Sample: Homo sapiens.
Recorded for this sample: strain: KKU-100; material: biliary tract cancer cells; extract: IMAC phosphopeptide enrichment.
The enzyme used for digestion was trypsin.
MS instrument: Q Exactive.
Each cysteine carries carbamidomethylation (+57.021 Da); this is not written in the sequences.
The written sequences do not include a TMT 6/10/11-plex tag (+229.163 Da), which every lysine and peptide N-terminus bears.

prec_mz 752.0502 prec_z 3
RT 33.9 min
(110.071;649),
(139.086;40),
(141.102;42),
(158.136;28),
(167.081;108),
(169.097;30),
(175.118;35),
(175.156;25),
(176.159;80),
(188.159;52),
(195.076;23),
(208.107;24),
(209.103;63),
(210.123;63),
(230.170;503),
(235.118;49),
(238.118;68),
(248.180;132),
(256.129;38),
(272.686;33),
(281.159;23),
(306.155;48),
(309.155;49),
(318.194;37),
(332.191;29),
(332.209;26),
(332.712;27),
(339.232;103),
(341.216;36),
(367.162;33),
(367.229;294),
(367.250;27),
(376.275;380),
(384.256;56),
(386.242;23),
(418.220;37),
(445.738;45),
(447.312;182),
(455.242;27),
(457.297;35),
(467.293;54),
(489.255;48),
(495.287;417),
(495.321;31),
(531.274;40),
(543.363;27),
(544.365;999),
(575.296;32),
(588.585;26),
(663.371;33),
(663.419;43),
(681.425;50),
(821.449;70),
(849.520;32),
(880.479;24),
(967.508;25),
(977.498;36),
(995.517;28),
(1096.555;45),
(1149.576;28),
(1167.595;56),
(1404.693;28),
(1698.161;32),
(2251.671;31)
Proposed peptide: HQPASASSTAAS[Phospho]PAHPAK (0.60); else HQPASAS[Phospho]STAASPAHPAK (0.30)
Measured neutral mass: 2253.129 Da
Peaks accounted for for the first candidate:
ion	m/z
y1	376.275
y2	447.312
y3	544.365
y3 2+	272.686
y4	681.425
y4 2+	341.216
y6	849.520
b1	367.229
b2	495.287
b4	663.371
b4 2+	332.191
b6	821.449
b8	995.517
b9	1096.555
b10	1167.595
b7-H2O 2+	445.738
b8-H2O	977.498
b8-H2O 2+	489.255
b10-H2O	1149.576
b10-H2O 2+	575.296
b13-H3PO4	1404.693
a1	339.232
a2	467.293
a8	967.508
internal-PA-CO	141.102
internal-PA	169.097
internal-AH	209.103
internal-HP	235.118
internal-PAS-H2O	238.118
internal-PAS	256.129
internal-PAH	306.155
imm. H	110.071
cleaved tag	230.170